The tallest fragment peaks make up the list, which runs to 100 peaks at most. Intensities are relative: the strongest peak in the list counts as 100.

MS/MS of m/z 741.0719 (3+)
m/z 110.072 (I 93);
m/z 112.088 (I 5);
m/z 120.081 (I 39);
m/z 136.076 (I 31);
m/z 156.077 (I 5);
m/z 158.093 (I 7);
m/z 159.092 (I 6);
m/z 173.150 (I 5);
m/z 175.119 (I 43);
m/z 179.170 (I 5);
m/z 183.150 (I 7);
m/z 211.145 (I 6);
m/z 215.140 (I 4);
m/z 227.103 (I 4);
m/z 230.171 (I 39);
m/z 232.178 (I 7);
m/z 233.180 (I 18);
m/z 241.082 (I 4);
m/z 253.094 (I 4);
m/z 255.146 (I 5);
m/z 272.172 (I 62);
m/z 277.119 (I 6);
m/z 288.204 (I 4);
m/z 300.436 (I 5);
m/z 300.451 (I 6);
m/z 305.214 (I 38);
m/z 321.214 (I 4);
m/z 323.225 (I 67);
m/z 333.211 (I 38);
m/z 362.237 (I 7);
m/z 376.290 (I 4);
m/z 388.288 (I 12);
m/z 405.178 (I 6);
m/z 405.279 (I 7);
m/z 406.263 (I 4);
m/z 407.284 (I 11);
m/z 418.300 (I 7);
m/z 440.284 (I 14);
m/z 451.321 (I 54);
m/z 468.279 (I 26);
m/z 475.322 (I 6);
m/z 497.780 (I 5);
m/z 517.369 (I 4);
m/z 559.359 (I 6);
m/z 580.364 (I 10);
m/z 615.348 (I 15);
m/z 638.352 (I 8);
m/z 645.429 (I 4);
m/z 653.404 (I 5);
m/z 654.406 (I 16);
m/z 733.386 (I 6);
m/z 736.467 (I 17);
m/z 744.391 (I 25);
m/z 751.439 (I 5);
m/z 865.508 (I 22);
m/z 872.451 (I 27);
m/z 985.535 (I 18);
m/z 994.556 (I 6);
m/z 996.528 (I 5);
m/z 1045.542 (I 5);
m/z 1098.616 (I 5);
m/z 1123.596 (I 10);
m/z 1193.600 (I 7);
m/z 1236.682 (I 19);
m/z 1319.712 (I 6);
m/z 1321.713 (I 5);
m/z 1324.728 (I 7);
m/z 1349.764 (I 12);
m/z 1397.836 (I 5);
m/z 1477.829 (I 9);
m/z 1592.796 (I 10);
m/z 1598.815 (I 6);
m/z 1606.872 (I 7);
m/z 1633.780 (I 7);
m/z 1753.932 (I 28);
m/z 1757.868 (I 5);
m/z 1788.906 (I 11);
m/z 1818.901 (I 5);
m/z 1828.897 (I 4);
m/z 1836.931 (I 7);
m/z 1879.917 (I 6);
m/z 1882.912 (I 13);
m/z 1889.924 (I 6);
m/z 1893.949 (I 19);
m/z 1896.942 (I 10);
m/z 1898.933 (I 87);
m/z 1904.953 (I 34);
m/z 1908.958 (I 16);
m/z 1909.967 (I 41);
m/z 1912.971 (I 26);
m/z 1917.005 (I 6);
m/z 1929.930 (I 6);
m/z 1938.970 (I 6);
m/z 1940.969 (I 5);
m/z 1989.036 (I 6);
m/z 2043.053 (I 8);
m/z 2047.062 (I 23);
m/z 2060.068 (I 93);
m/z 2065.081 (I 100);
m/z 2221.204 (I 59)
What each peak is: 451.321 -> y1+ | 580.364 -> y2+ | 736.467 -> y3+ | 865.508 -> y4+ | 994.556 -> y5+ | 497.780 -> y5++ | 1123.596 -> y6+ | 1236.682 -> y7+ | 1349.764 -> y8+ | 1477.829 -> y9+ | 1606.872 -> y10+ | 1753.932 -> y11+ | 468.279 -> b1+ | 615.348 -> b2+ | 744.391 -> b3+ | 872.451 -> b4+ | 985.535 -> b5+ | 1098.616 -> b6+ | 440.284 -> a1+ | 2221.204 -> precursor+ | 405.178 -> internal FEQ | 112.088 -> imm R-NH3 | 120.081 -> imm F | 136.076 -> imm Y | 305.214 -> cleaved tag
Best hit: (+304.21)-YFEQLLEEEREK(+304.21) (99%)
Modified residues: a TMTpro tag on the N-terminus and a TMTpro tag on K12
Theoretical neutral mass: 2220.1923 Da
Error: +0.7 ppm
Backbone bonds with an ion: 11 of 11
Protein: Prolyl 4-hydroxylase subunit alpha-2 (P4HA2, O15460)
Protein's organism: Homo sapiens
Order taken from the database: none

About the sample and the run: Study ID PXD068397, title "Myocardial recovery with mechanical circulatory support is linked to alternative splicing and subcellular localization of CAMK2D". The sample is from Homo sapiens. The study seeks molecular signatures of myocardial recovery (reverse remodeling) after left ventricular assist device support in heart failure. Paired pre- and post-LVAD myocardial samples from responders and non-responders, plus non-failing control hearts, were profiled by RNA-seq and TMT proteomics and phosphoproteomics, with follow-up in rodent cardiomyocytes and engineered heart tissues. The digestion used trypsin. Instrument = Q Exactive HF-X. The peak lists were processed by MaxQuant, which moves fragments of known charge to their 1+ m/z.